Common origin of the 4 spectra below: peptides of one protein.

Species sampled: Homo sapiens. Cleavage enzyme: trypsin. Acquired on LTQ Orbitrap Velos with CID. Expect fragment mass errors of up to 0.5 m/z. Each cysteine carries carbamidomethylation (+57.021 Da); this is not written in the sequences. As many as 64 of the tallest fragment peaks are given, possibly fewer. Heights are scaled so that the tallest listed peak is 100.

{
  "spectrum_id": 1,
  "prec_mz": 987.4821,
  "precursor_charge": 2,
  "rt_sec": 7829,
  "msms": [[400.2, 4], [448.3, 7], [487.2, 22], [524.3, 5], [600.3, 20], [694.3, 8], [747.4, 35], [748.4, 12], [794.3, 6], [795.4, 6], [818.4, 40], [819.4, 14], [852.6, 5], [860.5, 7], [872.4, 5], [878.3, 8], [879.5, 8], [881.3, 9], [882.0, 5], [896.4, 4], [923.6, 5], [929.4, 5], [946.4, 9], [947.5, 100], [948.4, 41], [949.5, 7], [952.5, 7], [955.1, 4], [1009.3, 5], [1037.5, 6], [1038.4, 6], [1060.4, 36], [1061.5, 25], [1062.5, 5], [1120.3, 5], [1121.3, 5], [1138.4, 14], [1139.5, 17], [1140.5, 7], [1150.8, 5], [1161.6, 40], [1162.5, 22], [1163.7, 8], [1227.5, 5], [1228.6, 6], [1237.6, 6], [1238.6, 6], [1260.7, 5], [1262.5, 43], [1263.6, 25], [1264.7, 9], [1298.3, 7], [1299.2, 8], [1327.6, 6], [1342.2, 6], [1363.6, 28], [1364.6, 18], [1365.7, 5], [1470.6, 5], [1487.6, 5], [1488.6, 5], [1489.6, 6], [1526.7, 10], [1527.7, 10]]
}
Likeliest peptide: FAGGDYTTTIEAFISASGR(+10.01), probability 0.99
Explained peaks: y9 947.5, y12 1262.5, y9 iso1 948.4, y8 818.4, y11 1161.6, y10 1060.4, y7 747.4, y13 1363.6, y10 iso1 1061.5, y12 iso1 1263.6, y11 iso1 1162.5, y5 487.2, y6 600.3, y13 iso1 1364.6, b11-NH3 1139.5, y8 iso1 819.4, b11-H2O 1138.4, y7 iso1 748.4, y14 1526.7, y14 iso1 1527.7, b7-H2O 694.3, y17(2+) 878.3, b5 448.3, b11-NH3 iso1 1140.5, b14 iso1 1488.6, y9-H2O 929.4, b12 1227.5, b14 1487.6, b10-H2O 1009.3, b9-H2O 896.4, y4 400.2

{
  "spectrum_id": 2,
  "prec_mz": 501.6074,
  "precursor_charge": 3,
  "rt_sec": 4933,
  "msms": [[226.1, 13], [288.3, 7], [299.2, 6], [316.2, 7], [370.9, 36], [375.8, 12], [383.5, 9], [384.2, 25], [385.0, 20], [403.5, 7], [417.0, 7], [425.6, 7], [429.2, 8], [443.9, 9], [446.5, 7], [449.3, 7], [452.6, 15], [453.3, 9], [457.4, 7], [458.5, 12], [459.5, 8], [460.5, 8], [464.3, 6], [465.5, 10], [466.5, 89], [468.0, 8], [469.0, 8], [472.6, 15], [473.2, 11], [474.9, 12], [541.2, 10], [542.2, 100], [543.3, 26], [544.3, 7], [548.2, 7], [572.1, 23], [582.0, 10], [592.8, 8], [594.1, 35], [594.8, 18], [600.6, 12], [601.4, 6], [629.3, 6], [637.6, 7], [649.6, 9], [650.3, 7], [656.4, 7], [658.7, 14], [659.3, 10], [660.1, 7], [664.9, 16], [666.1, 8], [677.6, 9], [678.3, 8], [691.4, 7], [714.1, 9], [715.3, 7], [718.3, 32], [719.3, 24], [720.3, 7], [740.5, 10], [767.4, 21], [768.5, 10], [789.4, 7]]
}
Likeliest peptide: WEFK(+8.01)HPQPFLR(+10.01), probability 0.99
Explained peaks: y4 542.2, b5-H2O 718.3, y4 iso1 543.3, y6(2+) 384.2, y6 767.4, y7(2+) 452.6, y6 iso1 768.5, b2 316.2

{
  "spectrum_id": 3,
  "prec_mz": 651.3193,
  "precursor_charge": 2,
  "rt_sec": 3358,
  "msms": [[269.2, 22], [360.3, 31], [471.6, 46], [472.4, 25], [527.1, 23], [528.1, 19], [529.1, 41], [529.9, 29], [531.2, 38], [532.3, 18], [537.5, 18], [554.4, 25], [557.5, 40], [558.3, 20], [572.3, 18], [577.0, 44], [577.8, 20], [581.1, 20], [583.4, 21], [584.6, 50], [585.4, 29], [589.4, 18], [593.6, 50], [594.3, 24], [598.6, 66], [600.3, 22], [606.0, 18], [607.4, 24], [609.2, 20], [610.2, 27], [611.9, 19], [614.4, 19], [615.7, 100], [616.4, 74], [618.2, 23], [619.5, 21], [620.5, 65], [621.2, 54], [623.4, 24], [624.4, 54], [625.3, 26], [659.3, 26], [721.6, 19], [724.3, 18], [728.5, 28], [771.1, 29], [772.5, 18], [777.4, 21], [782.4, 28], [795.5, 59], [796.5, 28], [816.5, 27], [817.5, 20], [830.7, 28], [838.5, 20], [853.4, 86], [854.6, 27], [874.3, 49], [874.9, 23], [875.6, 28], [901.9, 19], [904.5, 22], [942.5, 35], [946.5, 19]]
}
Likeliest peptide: DEDFK(+8.01)QYVNK(+8.01), probability 0.99
Explained peaks: y6 795.5, y7(2+) 471.6, y8(2+) 529.1, y4 531.2, y7 942.5, b3 360.3, b6 771.1, y6 iso1 796.5, y5 659.3, y2 269.2, y4 iso1 532.3

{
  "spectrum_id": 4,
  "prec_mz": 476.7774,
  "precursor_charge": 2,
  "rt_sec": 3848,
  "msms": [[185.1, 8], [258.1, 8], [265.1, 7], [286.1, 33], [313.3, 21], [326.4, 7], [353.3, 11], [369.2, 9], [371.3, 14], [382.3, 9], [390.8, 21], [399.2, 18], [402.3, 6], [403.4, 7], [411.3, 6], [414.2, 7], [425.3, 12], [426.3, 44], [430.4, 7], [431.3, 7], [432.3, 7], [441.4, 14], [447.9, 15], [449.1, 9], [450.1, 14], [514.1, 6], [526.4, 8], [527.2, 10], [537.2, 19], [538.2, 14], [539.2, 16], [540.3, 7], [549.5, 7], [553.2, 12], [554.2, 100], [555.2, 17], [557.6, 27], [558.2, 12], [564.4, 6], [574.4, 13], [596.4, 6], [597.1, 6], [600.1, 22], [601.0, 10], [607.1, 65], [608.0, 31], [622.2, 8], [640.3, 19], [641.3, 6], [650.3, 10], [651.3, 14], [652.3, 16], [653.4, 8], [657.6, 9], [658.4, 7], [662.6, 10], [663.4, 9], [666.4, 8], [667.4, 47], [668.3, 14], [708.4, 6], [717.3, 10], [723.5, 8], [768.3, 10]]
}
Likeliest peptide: GDIIQLQR(+10.01), probability 0.99
Explained peaks: y4 554.2, y5 667.4, y3 426.3, b3 286.1, y2 313.3, y6(2+) 390.8, b6 640.3, b4 399.2, y4 iso1 555.2, y5 iso1 668.3, y5-NH3 650.3, b7 768.3, b5 527.2, a3 258.1, y1 185.1, b6 iso1 641.3

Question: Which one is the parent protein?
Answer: Bifunctional glutamate/proline--tRNA ligase (EPRS1, P07814).